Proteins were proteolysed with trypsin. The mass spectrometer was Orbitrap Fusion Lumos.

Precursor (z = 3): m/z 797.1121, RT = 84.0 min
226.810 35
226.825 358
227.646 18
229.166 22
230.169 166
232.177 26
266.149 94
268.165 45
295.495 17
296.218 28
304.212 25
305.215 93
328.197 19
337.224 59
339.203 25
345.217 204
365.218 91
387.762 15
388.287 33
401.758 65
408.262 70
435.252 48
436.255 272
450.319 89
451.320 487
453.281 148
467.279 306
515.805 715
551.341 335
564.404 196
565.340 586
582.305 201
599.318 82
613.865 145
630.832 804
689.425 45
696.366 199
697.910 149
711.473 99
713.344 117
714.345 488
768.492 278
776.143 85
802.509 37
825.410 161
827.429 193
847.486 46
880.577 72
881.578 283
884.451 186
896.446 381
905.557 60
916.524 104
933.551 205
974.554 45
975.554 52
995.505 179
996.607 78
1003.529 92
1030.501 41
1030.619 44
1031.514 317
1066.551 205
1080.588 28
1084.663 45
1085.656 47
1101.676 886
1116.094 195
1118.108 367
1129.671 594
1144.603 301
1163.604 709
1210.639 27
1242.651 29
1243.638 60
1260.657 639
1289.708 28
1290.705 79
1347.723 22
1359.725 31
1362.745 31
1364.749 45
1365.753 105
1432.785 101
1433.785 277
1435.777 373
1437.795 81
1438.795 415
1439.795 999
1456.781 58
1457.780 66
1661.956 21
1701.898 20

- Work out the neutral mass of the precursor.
  2388.314 Da, obtained as 3 × (m/z − 1.00728).

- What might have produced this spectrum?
  (tmtpro)-LRDLMPVPPAVAEYSTGLR
Estimated confidence: 0.99

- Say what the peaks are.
  266.149 is int. PPA | 268.165 is int. PAV | 305.215 is tag ion | 328.197 is y3-NH3 | 339.203 is int. PAVA | 345.217 is b3++ | 365.218 is int. VPPA | 401.758 is b4++ | 436.255 is int. PPAVA | 467.279 is b5++ | 515.805 is b6++ | 565.340 is b7++ | 582.305 is y11++ | 613.865 is b8++ | 630.832 is y12++ | 689.425 is b3 | 696.366 is y6 | 697.910 is b10++ | 802.509 is b4 | 825.410 is y7 | 847.486 is b13++ | 896.446 is y8 | 905.557 is a5 | 916.524 is b5-NH3 | 933.551 is b5 | 1066.551 is y10 | 1101.676 is a7 | 1129.671 is b7 | 1163.604 is y11 | 1242.651 is y12-H2O | 1243.638 is y12-NH3 | 1260.657 is y12 | 1359.725 is y13 | 1456.781 is y14 | 1457.780 is y14 isotope
Likely co-fragmented peptide: (tmtpro)-MYDLGFIK(tmtpro) [z=2] - 451.320 is y1 | 564.404 is y2 | 599.318 is b2 | 711.473 is y3 | 714.345 is b3 | 768.492 is y4 | 827.429 is b4 | 881.578 is y5 | 884.451 is b5 | 996.607 is y6 | 1031.514 is b6 | 1144.603 is b7